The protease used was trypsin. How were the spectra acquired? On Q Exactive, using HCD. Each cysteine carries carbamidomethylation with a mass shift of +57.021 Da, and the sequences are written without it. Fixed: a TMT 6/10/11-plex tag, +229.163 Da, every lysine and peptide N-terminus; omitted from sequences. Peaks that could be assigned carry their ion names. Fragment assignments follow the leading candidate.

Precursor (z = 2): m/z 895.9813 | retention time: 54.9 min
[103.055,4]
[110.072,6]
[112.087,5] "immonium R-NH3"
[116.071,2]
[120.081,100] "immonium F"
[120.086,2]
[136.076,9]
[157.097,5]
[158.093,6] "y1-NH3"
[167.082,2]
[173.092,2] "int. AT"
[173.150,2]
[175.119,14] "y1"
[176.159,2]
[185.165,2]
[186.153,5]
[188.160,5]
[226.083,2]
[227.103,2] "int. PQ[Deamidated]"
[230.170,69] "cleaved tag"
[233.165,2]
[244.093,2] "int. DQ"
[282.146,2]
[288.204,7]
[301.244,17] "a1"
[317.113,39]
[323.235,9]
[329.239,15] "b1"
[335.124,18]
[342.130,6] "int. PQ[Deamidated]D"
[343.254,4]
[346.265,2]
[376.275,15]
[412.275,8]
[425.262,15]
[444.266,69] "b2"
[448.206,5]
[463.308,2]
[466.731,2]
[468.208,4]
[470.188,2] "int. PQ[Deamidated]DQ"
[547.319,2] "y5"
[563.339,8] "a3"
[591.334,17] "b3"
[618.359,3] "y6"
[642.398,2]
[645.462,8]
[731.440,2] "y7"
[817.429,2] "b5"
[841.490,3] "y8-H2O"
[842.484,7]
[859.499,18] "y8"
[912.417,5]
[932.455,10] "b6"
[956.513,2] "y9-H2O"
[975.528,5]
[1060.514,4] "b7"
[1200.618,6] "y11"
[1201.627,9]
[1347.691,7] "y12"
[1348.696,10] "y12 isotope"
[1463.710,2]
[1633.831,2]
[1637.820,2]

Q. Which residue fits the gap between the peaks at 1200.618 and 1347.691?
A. The gap comes to 147.073. The residue that fits is phenylalanine (F), residue mass 147.068.

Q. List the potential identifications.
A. VDFPQ[Deamidated]DQLATLTGR
Match confidence: 98%